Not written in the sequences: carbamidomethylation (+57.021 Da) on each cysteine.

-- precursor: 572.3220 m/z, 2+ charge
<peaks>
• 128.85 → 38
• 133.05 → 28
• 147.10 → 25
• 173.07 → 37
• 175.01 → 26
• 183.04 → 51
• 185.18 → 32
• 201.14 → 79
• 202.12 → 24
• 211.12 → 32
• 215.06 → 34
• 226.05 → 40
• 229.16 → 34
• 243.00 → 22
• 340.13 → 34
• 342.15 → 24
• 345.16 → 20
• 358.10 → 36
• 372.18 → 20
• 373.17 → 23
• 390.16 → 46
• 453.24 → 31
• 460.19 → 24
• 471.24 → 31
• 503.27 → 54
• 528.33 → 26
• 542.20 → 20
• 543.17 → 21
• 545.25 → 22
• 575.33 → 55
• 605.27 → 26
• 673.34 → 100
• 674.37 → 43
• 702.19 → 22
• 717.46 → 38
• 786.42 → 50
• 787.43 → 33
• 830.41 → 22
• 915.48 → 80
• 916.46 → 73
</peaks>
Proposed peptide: EVELVAIAGSR
Chance of being right: 0.99
Intensity explained: 49% | Cleavages seen: 6 of 10 | Protein's organism: Trichodesmium erythraeum | Precursor neutral mass: 1142.629 Da
Labelled peaks: 175.01 (y1+), 390.16 (y4+), 503.27 (y5+), 673.34 (y7+), 786.42 (y8+), 915.48 (y9+), 229.16 (b2+), 358.10 (b3+), 471.24 (b4+), 372.18 (y4-H2O+), 373.17 (y4-NH3+), 211.12 (b2-H2O+), 340.13 (b3-H2O+), 453.24 (b4-H2O+), 201.14 (a2+), 674.37 (y7+ 13C)

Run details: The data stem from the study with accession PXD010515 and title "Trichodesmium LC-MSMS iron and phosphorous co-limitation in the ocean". The sample under study is from Trichodesmium erythraeum IMS101. Sample conditions: strain: IMS101. Digestion was done with trypsin. Source instrument: Orbitrap Fusion. MS2 resolution: low (0.5 m/z tolerance).